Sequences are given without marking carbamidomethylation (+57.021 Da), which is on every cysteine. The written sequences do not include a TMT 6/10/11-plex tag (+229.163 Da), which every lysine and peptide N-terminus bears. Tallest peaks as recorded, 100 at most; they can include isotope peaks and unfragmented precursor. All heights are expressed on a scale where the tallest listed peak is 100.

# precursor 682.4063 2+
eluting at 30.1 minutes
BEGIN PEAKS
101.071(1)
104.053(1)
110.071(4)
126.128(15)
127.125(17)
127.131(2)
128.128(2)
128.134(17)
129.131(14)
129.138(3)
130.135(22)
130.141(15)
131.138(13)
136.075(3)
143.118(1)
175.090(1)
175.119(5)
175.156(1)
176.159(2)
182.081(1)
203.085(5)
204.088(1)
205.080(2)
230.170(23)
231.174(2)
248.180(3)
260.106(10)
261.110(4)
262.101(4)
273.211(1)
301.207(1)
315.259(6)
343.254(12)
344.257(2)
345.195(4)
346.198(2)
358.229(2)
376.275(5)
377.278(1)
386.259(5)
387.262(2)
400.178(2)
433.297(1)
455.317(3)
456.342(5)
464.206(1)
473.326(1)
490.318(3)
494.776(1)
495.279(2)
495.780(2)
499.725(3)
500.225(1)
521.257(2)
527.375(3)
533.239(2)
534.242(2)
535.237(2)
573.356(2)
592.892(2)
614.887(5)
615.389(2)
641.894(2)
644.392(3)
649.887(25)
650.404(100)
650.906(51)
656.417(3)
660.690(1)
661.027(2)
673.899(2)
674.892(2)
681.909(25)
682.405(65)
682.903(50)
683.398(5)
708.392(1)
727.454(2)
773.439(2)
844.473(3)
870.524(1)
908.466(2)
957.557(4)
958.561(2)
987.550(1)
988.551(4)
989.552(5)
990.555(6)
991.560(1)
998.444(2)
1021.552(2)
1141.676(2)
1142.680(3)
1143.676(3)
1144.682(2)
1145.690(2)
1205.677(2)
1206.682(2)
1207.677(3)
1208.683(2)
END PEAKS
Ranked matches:
#1 IIAEAM[Oxidation]NK - strong
Formula: C54[13C]8H108N12[15N]2O17S; Theoretical neutral mass: 1362.7947 Da; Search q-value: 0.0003; Protein: Chaperonin GroEL (groL, A0A6P1ZMB9); Protein's organism: Oceanidesulfovibrio marinus; Stretches of unproven order: none
Assigned peaks: [(650.404, "prec-CH4SO²⁺"), (682.405, "prec²⁺"), (650.906, "prec-CH4SO²⁺ isotope"), (682.903, "prec²⁺ isotope"), (230.170, "intact tag"), (130.135, "reporter"), (128.134, "reporter"), (127.125, "reporter"), (130.141, "reporter"), (126.128, "reporter"), (129.131, "reporter"), (131.138, "reporter"), (343.254, "b_1"), (315.259, "a_1"), (456.342, "b_2"), (376.275, "y_1"), (957.557, "y_7-CH4SO"), (844.473, "y_6-CH4SO"), (644.392, "y_4-CH4SO"), (656.417, "b_4"), (527.375, "b_3"), (129.138, "reporter"), (490.318, "y_2"), (1021.552, "y_7"), (727.454, "b_5"), (128.128, "reporter"), (573.356, "y_3-CH4SO"), (127.131, "reporter"), (231.174, "intact tag isotope"), (773.439, "y_5-CH4SO"), (958.561, "y_7-CH4SO isotope"), (908.466, "y_6"), (344.257, "b_1 isotope"), (708.392, "y_4"), (104.053, "M immonium"), (377.278, "y_1 isotope")]

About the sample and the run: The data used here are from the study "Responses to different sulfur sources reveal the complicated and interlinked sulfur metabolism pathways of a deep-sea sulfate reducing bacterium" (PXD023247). Sample organism: Oceanidesulfovibrio marinus. Cells lysed by sonication in 8 M urea; reduced, alkylated, trypsin digested; TMT labelled, pooled; high-pH reverse-phase fractionation; nanoLC-MS/MS on Q Exactive Plus, NSI positive mode, data-dependent acquisition. The sample: run type: fraction series; strain: CS1; material: cells. The protease here was trypsin. Spectra were acquired by HCD fragmentation; the instrument was Q Exactive Plus.